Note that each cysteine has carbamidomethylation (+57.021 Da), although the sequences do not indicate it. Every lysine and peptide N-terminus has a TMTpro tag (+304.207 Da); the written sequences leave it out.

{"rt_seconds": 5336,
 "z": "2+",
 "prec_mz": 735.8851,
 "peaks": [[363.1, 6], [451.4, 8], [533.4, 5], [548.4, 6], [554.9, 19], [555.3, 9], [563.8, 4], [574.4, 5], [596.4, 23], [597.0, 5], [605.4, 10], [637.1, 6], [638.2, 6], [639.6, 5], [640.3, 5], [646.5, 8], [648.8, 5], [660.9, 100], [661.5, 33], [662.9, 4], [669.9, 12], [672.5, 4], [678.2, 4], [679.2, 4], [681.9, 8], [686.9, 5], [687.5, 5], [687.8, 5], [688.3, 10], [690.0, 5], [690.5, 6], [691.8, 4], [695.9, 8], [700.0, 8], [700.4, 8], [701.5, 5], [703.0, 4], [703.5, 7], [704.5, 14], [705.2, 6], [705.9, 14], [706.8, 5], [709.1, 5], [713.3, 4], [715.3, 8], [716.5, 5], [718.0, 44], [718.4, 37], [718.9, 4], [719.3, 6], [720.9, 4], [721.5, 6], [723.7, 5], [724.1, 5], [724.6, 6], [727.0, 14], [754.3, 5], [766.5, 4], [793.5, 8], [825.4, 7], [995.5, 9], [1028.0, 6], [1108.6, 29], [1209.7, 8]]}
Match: EVIFSDITEN
Confidence: 99%
PTMs: only the fixed ones | Mass error: -1.2 ppm | Explained intensity: 15% | Bonds covered: 6 of 9 | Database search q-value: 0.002 | Protein: Tenascin (TNC, P24821) | Protein's organism: Homo sapiens | Measured neutral mass: 1469.756 Da | Specificity: one end was not made by the enzyme
What each peak is:
363.1  y3
533.4  b2
646.5  b3
678.2  y6
727.0  p-H2O(2+)
793.5  b4
825.4  y7
995.5  b6
1108.6  b7
1209.7  b8

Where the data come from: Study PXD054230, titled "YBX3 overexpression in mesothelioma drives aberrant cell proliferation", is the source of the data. The specimen is from Homo sapiens. Recorded for this sample: material: cultured cells; extract: OOPS interface (RNA-bound proteins); mixed conditions: mesothelioma patient-derived cell lines 7T, 8T, 13T and healthy primary control cells. Proteolytic enzyme: trypsin. Acquisition: CID on Orbitrap Fusion Lumos. Low-resolution MS/MS; allow 0.5 m/z on fragment masses.